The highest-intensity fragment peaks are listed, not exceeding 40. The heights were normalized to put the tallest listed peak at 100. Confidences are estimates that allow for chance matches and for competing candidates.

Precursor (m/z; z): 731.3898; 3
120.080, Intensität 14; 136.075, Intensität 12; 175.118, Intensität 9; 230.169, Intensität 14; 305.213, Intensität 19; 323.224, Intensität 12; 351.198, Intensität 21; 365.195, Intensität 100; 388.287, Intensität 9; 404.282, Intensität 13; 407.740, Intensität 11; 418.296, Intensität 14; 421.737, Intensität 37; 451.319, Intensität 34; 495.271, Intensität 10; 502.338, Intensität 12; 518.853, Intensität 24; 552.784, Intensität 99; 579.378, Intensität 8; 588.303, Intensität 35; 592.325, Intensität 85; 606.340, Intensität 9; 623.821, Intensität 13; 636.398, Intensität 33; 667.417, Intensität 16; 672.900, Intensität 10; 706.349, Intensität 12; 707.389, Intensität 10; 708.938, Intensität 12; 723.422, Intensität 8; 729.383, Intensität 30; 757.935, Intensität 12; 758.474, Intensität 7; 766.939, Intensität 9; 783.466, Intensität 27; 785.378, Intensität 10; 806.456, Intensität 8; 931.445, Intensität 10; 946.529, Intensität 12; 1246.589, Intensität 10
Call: [+304.2071]-TADHLFDAAYFGQK[+304.2071] (near certain)
Mass error: -3.8 ppm
Matched intensity: 67%
Bond coverage: 11 of 13
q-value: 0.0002
Organism: Homo sapiens
Precursor neutral mass: 2191.148 Da
Order not shown by the fragments: T1-D3
Explained peaks: 365.195 [b4 2+], 552.784 [b7 2+], 592.325 [b3], 421.737 [b5 2+], 588.303 [b8 2+], 451.319 [y1], 636.398 [y3], 729.383 [b4], 783.466 [y4], 305.213 [intact tag], 120.080 [immonium F], 623.821 [b9 2+], 136.075 [immonium Y], 946.529 [y5], 495.271 [b6 2+], 579.378 [y2]

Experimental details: Sample organism: Homo sapiens. Protease: trypsin. Precursors were fragmented using HCD; instrument: Orbitrap Fusion Lumos.